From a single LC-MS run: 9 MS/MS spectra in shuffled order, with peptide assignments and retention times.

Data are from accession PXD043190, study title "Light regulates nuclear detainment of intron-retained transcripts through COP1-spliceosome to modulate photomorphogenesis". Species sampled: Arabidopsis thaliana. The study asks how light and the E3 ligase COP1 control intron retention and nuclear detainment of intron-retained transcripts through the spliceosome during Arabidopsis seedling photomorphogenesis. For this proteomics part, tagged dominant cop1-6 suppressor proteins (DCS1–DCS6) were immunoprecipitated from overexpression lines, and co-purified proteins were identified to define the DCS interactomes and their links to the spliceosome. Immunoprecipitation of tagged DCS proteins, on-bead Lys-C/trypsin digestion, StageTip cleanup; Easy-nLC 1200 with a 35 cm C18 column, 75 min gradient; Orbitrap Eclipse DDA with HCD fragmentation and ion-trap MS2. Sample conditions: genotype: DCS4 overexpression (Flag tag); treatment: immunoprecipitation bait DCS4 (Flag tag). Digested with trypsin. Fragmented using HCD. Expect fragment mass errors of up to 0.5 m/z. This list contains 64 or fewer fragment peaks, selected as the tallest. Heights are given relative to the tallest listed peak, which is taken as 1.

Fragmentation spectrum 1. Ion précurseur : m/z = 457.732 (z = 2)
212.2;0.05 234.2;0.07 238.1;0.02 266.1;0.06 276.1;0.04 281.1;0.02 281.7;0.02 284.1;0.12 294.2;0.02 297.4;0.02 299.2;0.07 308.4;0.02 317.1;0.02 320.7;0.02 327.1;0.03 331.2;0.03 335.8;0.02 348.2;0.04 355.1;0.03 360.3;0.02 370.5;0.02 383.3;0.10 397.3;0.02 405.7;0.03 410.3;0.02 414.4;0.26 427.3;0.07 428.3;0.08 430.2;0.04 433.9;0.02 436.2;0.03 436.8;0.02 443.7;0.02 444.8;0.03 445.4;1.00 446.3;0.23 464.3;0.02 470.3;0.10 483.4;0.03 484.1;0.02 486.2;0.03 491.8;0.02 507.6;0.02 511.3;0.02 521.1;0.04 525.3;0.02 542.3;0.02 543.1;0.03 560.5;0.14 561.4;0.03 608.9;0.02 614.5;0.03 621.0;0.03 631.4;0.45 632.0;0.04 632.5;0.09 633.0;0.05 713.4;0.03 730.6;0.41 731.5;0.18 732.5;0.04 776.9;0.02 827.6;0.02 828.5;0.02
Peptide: SPVADPNSK, probability 0.99
Peak identities: 234.2 y2; 284.1 b3; 331.2 y3-NH3; 348.2 y3; 355.1 b4; 414.4 y8++; 427.3 y4-H2O; 428.3 y4-NH3; 445.4 y4; 446.3 y4 iso1; 470.3 b5; 560.5 y5; 561.4 y5 iso1; 631.4 y6; 713.4 y7-NH3; 730.6 y7; 731.5 y7 iso1; 827.6 y8
RT: 20.1 min

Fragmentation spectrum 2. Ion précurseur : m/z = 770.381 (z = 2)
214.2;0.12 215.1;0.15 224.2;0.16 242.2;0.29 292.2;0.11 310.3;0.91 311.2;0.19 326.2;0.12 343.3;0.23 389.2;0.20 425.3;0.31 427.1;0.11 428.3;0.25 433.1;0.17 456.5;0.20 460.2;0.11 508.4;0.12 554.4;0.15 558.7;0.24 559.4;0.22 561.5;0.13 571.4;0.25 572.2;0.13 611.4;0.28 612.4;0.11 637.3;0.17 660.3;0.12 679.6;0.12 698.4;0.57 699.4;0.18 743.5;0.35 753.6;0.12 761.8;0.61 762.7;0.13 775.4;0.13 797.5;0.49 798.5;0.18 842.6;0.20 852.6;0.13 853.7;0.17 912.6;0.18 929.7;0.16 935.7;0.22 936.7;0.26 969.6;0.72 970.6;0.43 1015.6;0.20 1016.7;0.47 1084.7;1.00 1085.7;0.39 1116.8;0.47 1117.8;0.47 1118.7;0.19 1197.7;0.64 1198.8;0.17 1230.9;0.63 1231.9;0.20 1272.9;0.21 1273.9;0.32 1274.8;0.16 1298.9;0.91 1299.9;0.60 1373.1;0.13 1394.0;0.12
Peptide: KLTLDGDVSGEDYK, probability 0.99
Peak identities: 214.2 a2; 224.2 b2-H2O; 242.2 b2; 292.2 y2-H2O; 310.3 y2; 326.2 b3-NH3; 343.3 b3; 425.3 y3; 428.3 a4; 456.5 b4; 554.4 y4 or b5-NH3; 571.4 b5; 611.4 y5 or b6-NH3; 698.4 y6; 699.4 y6 iso1; 743.5 b7; 761.8 p-H2O++; 797.5 y7; 798.5 y7 iso1; 842.6 b8; 912.6 y8 or b9-NH3; 929.7 b9; 969.6 y9; 970.6 y9 iso1; 1084.7 y10; 1085.7 y10 iso1; 1197.7 y11; 1198.8 y11 iso1; 1230.9 b12; 1231.9 b12 iso1; 1298.9 y12; 1299.9 y12 iso1
RT: 36.4 min

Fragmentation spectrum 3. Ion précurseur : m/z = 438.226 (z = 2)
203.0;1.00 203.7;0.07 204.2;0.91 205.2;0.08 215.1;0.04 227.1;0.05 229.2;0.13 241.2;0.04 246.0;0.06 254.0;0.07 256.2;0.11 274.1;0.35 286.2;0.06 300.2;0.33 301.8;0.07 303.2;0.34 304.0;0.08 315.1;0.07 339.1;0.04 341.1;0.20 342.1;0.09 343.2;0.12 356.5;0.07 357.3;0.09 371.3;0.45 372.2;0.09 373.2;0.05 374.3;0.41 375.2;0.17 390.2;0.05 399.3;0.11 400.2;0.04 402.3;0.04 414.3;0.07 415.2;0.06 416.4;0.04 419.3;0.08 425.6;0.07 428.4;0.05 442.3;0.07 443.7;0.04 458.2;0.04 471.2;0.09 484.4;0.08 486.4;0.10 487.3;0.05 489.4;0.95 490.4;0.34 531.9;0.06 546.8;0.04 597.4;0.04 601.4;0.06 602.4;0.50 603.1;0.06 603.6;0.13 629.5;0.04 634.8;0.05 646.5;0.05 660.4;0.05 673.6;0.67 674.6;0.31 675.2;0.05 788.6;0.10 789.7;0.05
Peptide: SDAIDAVGK, probability 0.99
Peak identities: 203.0 b2; 204.2 y2; 256.2 b3-H2O; 274.1 b3; 286.2 y3-NH3; 303.2 y3; 357.3 y4-NH3; 374.3 y4; 471.2 y5-H2O; 489.4 y5; 490.4 y5 iso1; 602.4 y6; 673.6 y7; 674.6 y7 iso1
RT: 28.1 min

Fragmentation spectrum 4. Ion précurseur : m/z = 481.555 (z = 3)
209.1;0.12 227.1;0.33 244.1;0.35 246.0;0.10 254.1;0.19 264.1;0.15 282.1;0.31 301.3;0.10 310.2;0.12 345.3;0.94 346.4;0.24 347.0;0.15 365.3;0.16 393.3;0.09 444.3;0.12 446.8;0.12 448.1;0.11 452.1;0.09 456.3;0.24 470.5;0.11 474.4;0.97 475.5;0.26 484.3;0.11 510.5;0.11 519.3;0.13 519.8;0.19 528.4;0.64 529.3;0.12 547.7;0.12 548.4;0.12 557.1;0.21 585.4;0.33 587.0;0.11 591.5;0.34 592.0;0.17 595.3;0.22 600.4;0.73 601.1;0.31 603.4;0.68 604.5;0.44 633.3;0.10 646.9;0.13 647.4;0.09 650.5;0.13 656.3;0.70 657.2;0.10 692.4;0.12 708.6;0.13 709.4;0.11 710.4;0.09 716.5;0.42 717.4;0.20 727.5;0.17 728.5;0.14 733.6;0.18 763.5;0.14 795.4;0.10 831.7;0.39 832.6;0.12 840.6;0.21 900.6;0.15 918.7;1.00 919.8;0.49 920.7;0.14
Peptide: DQSGHSDLEEGIR, probability 0.99
Peak identities: 244.1 b2; 345.3 y3; 474.4 y4; 475.5 y4 iso1; 528.4 y9++; 557.1 y10++; 600.4 y11++; 603.4 y5; 716.5 y6; 717.4 y6 iso1; 727.5 b7; 831.7 y7; 832.6 y7 iso1; 840.6 b8; 918.7 y8; 919.8 y8 iso1
RT: 29.6 min

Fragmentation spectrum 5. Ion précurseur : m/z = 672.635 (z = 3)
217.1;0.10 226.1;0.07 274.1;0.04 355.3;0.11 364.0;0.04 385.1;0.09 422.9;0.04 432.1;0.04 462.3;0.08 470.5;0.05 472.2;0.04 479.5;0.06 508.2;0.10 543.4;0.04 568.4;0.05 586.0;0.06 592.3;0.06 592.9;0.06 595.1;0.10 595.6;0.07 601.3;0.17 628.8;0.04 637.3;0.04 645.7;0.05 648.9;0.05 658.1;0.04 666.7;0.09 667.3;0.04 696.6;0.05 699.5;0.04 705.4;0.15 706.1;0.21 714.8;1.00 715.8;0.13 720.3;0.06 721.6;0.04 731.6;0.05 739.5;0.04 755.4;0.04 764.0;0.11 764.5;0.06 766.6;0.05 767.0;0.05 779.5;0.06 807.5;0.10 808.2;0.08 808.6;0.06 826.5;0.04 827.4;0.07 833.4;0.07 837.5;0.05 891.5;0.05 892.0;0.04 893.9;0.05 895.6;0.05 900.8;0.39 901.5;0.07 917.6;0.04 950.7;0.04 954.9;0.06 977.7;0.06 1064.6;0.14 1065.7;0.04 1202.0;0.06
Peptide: SEWSVPEHSGSIEETGER, probability 0.99
Peak identities: 217.1 b2; 462.3 y4; 472.2 b4-H2O; 601.3 y11++; 648.9 b12++; 666.7 p-H2O+++; 705.4 y13-H2O++; 706.1 y13-NH3++; 714.8 y13++; 720.3 y6; 764.0 y14++; 807.5 y15++; 833.4 y7; 900.8 y16++; 1064.6 y10; 1065.7 y10 iso1
RT: 38.1 min

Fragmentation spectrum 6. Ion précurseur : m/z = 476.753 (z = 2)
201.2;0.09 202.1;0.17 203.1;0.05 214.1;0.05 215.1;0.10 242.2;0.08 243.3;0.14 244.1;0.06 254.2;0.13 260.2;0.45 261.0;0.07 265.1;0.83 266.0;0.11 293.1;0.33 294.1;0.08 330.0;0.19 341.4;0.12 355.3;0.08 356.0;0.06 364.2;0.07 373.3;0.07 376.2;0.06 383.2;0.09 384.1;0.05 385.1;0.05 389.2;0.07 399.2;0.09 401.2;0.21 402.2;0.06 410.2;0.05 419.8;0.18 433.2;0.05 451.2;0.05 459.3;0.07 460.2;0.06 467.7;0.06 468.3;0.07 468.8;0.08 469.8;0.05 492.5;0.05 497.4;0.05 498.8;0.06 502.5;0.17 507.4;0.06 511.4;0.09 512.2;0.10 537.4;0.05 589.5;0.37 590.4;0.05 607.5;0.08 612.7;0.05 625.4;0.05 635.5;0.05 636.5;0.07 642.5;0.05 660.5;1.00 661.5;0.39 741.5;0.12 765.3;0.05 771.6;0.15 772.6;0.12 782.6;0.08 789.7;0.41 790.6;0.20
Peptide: YEASLELK, probability 0.99
Peak identities: 242.2 y2-H2O; 260.2 y2; 265.1 a2; 293.1 b2; 364.2 b3; 389.2 y3; 433.2 b4-H2O; 451.2 b4; 502.5 y4; 589.5 y5; 590.4 y5 iso1; 642.5 y6-H2O; 660.5 y6; 661.5 y6 iso1; 789.7 y7; 790.6 y7 iso1
RT: 38.2 min

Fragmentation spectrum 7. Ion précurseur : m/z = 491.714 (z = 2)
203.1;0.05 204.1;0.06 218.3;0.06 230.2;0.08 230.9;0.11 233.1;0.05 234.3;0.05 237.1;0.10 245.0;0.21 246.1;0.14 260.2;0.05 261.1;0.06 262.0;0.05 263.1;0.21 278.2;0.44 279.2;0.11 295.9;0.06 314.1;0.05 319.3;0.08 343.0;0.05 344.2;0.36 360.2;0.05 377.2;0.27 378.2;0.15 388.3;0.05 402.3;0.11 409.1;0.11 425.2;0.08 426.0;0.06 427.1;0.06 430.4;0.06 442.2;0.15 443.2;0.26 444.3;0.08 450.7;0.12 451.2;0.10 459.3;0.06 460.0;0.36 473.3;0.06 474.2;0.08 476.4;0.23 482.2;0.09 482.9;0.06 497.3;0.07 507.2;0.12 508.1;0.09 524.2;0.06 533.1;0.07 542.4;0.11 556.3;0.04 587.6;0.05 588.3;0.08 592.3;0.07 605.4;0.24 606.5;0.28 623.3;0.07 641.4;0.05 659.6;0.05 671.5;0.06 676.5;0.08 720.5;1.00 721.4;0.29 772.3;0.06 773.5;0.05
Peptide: DM[+15.9949]DEVVMK, probability 0.99
Peak identities: 263.1 b2; 278.2 y2; 360.2 b3-H2O; 377.2 y3; 378.2 b3; 476.4 y4; 507.2 b4; 605.4 y5; 720.5 y6; 721.4 y6 iso1
RT: 29.6 min

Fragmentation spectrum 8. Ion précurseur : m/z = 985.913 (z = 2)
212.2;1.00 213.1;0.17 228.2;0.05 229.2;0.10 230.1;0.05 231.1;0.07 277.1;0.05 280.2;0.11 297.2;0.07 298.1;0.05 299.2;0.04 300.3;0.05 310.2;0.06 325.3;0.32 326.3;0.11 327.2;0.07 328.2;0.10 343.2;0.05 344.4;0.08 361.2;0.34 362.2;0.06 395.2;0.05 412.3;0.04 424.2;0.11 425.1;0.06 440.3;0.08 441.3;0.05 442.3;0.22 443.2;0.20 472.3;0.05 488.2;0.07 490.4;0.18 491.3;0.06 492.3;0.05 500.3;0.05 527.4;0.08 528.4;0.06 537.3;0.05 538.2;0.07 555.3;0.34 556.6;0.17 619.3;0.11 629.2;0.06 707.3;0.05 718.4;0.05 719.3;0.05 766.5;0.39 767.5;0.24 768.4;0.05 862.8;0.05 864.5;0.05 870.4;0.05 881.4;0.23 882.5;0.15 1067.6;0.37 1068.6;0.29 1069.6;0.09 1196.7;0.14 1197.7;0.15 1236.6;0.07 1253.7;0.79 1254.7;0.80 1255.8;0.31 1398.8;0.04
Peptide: DDPNLYGEWDFEEWR, probability 0.99
Peak identities: 231.1 b2; 300.3 a3; 310.2 b3-H2O; 328.2 b3; 344.4 y2-NH3; 361.2 y2; 362.2 y2 iso1; 424.2 b4-H2O; 442.3 b4; 472.3 y3-H2O; 490.4 y3; 491.3 y3 iso1; 527.4 a5; 537.3 b5-H2O; 538.2 b5-NH3; 555.3 b5; 619.3 y4; 718.4 b6; 766.5 y5; 767.5 y5 iso1; 864.5 y6-NH3; 881.4 y6; 882.5 y6 iso1; 1067.6 y7; 1068.6 y7 iso1; 1196.7 y8; 1236.6 y9-NH3; 1253.7 y9; 1398.8 y10-H2O
RT: 69.6 min

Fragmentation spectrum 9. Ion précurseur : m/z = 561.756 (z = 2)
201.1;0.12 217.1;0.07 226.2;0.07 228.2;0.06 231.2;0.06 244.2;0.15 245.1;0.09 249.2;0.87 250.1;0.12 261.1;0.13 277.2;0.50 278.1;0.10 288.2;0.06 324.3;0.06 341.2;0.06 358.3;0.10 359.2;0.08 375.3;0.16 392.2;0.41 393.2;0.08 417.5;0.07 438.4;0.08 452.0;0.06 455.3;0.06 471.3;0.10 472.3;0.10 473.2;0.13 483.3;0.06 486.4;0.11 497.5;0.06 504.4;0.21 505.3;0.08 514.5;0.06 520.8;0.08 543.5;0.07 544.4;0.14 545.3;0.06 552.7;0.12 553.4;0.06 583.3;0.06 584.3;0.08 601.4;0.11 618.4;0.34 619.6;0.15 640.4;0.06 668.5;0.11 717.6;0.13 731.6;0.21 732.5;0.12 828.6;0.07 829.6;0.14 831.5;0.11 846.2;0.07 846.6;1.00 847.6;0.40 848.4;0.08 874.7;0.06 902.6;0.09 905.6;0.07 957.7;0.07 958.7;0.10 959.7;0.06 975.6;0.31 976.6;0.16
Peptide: FEDINENNK, probability 0.99
Peak identities: 249.2 a2; 261.1 y2; 277.2 b2; 358.3 y3-NH3; 375.3 y3; 392.2 b3; 393.2 b3 iso1; 486.4 y4-H2O; 504.4 y4; 601.4 b5-H2O or y5-NH3; 618.4 y5; 731.6 y6; 732.5 y6 iso1; 828.6 y7-H2O; 829.6 y7-NH3; 846.6 y7; 847.6 y7 iso1; 957.7 y8-H2O; 958.7 b8-H2O or y8-NH3; 975.6 y8
RT: 27.0 min